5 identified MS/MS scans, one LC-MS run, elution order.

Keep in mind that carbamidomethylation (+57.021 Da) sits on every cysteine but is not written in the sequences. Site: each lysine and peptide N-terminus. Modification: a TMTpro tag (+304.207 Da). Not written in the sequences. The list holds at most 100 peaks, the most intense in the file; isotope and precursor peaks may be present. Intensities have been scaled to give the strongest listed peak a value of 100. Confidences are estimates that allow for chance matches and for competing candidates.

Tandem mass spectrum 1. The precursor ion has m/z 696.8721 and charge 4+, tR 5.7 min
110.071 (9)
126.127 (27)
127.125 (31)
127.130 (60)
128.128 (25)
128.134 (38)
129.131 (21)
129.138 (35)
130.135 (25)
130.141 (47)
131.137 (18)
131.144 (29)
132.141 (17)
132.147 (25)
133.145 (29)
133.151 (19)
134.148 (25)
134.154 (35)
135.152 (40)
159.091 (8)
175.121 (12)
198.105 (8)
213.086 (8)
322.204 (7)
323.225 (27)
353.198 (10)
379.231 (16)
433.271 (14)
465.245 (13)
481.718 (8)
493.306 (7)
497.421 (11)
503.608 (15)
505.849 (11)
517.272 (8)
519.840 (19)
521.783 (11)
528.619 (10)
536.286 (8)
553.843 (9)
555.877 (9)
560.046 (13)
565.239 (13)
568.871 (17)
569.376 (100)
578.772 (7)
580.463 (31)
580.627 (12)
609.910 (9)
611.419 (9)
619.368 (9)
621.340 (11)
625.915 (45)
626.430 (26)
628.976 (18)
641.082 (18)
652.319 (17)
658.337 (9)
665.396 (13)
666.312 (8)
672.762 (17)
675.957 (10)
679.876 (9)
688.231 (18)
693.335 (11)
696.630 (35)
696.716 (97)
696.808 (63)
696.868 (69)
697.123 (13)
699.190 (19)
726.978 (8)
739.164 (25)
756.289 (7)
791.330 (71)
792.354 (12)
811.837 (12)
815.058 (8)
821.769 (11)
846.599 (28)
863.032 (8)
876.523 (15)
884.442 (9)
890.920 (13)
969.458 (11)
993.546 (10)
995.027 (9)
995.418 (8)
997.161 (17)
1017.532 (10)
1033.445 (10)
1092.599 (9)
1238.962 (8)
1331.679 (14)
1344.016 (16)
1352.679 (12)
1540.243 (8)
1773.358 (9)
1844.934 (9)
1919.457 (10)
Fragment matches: reporter ion (126.127) | reporter ion (127.125) | reporter ion (127.130) | reporter ion (128.128) | reporter ion (128.134) | reporter ion (129.131) | reporter ion (129.138) | reporter ion (130.135) | reporter ion (130.141) | reporter ion (131.137) | reporter ion (131.144) | reporter ion (132.141) | reporter ion (132.147) | reporter ion (133.145) | reporter ion (133.151) | reporter ion (134.148) | reporter ion (134.154) | reporter ion (135.152) | y1 (175.121) | b4^2+ (519.840) | y4 (565.239) | b5^2+ (569.376) | b6^2+ (625.915) | p^4+ (696.868) | p^4+ isotope (697.123) | y6 (791.330) | b11^2+ (876.523) | y8 (1033.445)
Peptide call: KTSLVIVESADNQPETCER
Confidence: 90%

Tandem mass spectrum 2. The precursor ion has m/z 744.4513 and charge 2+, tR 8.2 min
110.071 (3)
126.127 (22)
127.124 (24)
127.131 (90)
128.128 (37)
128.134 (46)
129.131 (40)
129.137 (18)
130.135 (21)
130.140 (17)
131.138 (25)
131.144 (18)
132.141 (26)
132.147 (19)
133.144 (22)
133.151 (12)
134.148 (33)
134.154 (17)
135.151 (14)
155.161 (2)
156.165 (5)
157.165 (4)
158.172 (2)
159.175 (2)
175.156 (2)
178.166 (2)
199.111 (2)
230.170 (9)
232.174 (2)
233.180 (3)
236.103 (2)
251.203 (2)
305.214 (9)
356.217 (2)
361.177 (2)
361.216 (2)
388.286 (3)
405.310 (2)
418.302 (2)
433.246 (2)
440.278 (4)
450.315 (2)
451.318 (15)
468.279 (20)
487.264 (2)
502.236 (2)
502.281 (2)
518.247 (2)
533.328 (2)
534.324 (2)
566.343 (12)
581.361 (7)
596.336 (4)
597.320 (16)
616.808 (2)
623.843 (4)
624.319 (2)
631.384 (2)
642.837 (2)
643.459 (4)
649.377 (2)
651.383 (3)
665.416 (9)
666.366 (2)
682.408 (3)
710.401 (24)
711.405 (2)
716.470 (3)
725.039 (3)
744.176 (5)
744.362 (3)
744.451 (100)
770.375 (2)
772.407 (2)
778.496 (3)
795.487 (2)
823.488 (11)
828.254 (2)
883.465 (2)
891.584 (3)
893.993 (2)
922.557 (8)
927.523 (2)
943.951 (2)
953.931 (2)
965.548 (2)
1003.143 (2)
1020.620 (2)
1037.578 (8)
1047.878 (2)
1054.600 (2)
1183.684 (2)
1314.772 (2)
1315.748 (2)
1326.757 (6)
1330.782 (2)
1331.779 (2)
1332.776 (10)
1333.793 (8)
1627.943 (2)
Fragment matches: reporter ion (126.127) | reporter ion (127.124) | reporter ion (127.131) | reporter ion (128.128) | reporter ion (128.134) | reporter ion (129.131) | reporter ion (129.137) | reporter ion (130.135) | reporter ion (130.140) | reporter ion (131.138) | reporter ion (131.144) | reporter ion (132.141) | reporter ion (132.147) | reporter ion (133.144) | reporter ion (133.151) | reporter ion (134.148) | reporter ion (134.154) | reporter ion (135.151) | cleaved tag (305.214) | int(ELI) (356.217) | a1 (440.278) | y1 (451.318) | b1 (468.279) | y2 (566.343) | b2 (597.320) | y3 (665.416) | a3 (682.408) | b3 (710.401) | b3 isotope (711.405) | p^2+ (744.451) | y4 (778.496) | a4 (795.487) | b4 (823.488) | y5 (891.584) | b5 (922.557) | y6 (1020.620) | b6 (1037.578)
Peptide call: YELIVDK
Confidence: 99%

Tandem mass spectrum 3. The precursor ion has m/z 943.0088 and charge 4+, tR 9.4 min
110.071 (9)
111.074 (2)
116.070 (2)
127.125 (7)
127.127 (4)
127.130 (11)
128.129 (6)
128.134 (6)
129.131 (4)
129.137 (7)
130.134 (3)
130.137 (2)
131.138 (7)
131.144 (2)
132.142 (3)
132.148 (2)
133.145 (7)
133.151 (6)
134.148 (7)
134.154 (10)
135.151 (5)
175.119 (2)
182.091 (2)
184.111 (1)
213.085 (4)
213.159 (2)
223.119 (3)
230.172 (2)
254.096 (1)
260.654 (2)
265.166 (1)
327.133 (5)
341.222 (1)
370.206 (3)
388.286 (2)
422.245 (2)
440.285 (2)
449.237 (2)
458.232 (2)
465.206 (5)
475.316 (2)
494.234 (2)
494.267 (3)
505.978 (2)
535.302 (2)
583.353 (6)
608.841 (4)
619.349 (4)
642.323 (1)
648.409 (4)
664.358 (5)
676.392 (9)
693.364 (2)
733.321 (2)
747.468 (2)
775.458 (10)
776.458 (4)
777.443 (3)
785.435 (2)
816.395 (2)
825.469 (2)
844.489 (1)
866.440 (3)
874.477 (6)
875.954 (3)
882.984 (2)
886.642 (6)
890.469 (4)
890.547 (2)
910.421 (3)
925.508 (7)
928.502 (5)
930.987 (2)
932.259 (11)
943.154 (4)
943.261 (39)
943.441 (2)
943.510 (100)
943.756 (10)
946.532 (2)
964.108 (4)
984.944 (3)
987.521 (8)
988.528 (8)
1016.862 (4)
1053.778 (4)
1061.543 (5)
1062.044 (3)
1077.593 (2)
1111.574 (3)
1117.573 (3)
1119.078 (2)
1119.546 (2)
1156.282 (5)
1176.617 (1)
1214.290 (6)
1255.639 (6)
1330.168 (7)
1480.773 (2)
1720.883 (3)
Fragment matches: immonium H (110.071) | immonium H isotope (111.074) | reporter ion (127.125) | reporter ion (127.127) | reporter ion (127.130) | reporter ion (128.129) | reporter ion (128.134) | reporter ion (129.131) | reporter ion (129.137) | reporter ion (130.134) | reporter ion (130.137) | reporter ion (131.138) | reporter ion (131.144) | reporter ion (132.142) | reporter ion (132.148) | reporter ion (133.145) | reporter ion (133.151) | reporter ion (134.148) | reporter ion (134.154) | reporter ion (135.151) | y1 (175.119) | y9^2+ (494.267) | b9^2+ (619.349) | b4 (676.392) | a5 (747.468) | b5 (775.458) | b5 isotope (776.458) | y8 (890.469) | y14-H2O^2+ (930.987) | y9 (987.521) | y9 isotope (988.528)
Peptide call: SLGNVIHPDVVVNGGQDQSKEPPYGADVLR
Confidence: 90%

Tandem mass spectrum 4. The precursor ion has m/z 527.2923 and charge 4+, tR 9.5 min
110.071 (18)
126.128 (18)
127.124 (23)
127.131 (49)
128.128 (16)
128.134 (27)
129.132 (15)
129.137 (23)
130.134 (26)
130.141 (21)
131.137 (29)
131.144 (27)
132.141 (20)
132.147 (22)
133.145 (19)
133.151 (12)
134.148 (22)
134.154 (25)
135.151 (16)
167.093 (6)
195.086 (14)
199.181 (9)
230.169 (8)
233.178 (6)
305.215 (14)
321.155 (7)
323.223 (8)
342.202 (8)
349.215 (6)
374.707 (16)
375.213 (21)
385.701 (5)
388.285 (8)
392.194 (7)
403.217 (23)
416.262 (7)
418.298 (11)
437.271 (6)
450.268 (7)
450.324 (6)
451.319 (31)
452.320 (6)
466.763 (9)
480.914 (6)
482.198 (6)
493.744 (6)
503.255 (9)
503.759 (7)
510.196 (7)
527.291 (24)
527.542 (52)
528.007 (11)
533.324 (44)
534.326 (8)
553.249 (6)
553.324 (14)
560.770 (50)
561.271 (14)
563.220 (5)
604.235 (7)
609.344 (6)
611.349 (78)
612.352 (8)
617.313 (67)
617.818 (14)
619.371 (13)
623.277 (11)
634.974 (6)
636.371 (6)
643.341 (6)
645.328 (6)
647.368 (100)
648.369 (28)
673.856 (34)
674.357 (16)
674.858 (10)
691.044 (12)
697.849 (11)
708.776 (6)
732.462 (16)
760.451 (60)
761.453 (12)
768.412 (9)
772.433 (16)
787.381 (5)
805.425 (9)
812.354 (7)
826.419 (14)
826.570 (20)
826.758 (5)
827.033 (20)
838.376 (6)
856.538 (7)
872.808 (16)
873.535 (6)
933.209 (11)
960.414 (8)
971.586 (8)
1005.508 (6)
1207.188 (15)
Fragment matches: immonium H (110.071) | reporter ion (126.128) | reporter ion (127.124) | reporter ion (127.131) | reporter ion (128.128) | reporter ion (128.134) | reporter ion (129.132) | reporter ion (129.137) | reporter ion (130.134) | reporter ion (130.141) | reporter ion (131.137) | reporter ion (131.144) | reporter ion (132.141) | reporter ion (132.147) | reporter ion (133.145) | reporter ion (133.151) | reporter ion (134.148) | reporter ion (134.154) | reporter ion (135.151) | int(GH-CO) (167.093) | int(GH) (195.086) | cleaved tag (305.215) | int(LLD) (342.202) | y3^2+ (374.707) | y4^2+ (403.217) | b1 (418.298) | y1 (451.319) | y1 isotope (452.320) | y6^2+ (503.255) | y6^2+ isotope (503.759) | p^4+ (527.291) | p^4+ isotope (527.542) | b2 (533.324) | b2 isotope (534.326) | y7^2+ (560.770) | y7^2+ isotope (561.271) | y2 (611.349) | y2 isotope (612.352) | y8^2+ (617.313) | y8^2+ isotope (617.818) | a3 (619.371) | b3 (647.368) | b3 isotope (648.369) | y9^2+ (673.856) | y9^2+ isotope (674.357) | y9^2+ 2nd isotope (674.858) | b4 (760.451) | b4 isotope (761.453) | y4 (805.425) | b5 (873.535) | y6 (1005.508)
Peptide call: LDNILLDAEGHCK
Confidence: 99%

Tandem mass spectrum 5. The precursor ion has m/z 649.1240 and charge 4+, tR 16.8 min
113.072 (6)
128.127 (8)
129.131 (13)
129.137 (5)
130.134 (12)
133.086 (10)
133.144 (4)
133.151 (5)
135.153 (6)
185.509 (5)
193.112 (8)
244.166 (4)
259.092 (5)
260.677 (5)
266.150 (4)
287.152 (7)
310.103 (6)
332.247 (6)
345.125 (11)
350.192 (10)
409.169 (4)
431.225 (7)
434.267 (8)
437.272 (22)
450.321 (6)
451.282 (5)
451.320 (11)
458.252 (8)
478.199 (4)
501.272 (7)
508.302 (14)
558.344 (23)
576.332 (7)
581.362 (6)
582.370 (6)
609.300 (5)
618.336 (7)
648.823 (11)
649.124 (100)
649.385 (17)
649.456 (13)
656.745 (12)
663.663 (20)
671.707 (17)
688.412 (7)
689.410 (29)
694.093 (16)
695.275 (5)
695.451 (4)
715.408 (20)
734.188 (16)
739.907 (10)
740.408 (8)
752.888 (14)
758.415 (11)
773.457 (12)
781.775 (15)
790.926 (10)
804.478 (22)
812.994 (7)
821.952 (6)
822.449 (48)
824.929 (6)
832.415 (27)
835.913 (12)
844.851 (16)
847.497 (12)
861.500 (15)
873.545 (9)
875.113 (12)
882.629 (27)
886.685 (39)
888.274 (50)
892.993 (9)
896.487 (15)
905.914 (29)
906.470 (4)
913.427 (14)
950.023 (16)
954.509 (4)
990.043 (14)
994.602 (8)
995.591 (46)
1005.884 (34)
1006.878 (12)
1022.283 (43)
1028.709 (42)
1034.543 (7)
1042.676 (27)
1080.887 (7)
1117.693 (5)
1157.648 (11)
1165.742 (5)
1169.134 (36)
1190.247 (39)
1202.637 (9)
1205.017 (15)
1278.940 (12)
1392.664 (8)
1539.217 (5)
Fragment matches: reporter ion (128.127) | reporter ion (129.131) | reporter ion (129.137) | reporter ion (130.134) | reporter ion (133.144) | reporter ion (133.151) | reporter ion (135.153) | y1 (451.320) | b3 (576.332) | y2 (582.370) | p^4+ (649.124) | b4 (689.410) | y3 (695.451) | y10^2+ (739.907) | y10^2+ isotope (740.408) | b6 (873.545) | y13^2+ (896.487)
Peptide call: EAALLALEEDIQANLIMK
Confidence: 90%

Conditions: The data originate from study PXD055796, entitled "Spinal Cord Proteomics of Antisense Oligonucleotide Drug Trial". The sample analysed here came from Homo sapiens. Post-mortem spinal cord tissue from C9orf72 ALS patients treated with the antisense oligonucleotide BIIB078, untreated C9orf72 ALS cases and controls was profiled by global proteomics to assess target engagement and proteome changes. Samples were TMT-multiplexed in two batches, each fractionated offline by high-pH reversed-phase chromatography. The sample: run type: fraction series; material: spinal cord tissue; extract: high-pH reversed-phase peptide fraction; fraction: 86. Enzymatic digestion was performed using trypsin. Measured on Orbitrap Astral (HCD).